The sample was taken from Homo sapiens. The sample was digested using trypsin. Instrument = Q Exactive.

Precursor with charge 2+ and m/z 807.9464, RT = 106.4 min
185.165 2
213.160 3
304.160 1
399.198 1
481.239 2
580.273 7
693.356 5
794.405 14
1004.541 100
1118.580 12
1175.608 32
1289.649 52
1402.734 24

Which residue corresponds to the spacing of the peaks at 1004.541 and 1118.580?
Delta = 114.039; match: asparagine (N) (residue mass 114.043).

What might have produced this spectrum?
LVINGNPITIFQ(deam)ER - 0.98

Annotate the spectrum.
  185.17 a2
  213.16 b2
  304.16 y2
  399.20 int(INGN)
  580.27 y4
  693.36 y5
  794.41 y6
  1004.54 y8
  1118.58 y9
  1175.61 y10
  1289.65 y11
  1402.73 y12

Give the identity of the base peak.
The peak at m/z 1004.541 belongs to y8, i.e. the last 8 residues (PITIFQER), charge 1+.

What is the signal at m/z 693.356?
The ion y5 accounts for m/z 693.356: the last 5 residues (IFQER), charge 1+.

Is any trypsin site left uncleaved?
No site was missed.

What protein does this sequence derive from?
Glyceraldehyde-3-phosphate dehydrogenase (GAPDH, P04406), residues 67 to 80.